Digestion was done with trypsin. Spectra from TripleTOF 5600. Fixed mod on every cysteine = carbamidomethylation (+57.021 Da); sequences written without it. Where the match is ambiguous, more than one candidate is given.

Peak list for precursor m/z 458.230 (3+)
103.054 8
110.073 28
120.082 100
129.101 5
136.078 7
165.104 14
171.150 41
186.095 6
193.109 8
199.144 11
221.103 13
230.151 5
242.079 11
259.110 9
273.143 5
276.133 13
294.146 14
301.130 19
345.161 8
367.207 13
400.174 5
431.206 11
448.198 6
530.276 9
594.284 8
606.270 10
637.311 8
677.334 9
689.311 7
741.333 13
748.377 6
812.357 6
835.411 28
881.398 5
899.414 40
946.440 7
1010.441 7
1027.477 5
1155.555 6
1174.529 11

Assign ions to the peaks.
y2 +M[+15.9949]K: 294.146
y3 +H: 431.206
y5 +FY: 741.333
y7 +SA: 899.414
y8 +Q: 1027.477
y9 +F: 1174.529
y10 2+ +V: 637.311
b2 +VV: 199.144
y1-H2O: 129.101
y2-CH4SO: 230.151
y3-CH4SO: 367.207
y6-CH4SO: 748.377
y7-CH4SO: 835.411
y7-H2O: 881.398
y8-NH3: 1010.441
a2: 171.150
int. FQ: 276.133
int. YH: 301.130
int. FYH: 448.198
imm. H: 110.073
imm. F: 120.082
imm. Y: 136.078

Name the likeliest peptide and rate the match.
VVFQSAFYHM[+15.9949]K 0.99

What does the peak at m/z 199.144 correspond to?
That's b2 at m/z 199.144, in other words the first 2 residues (VV), charge 1+.

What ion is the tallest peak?
Peak at m/z 120.082, assigned imm. F: the immonium ion of phenylalanine.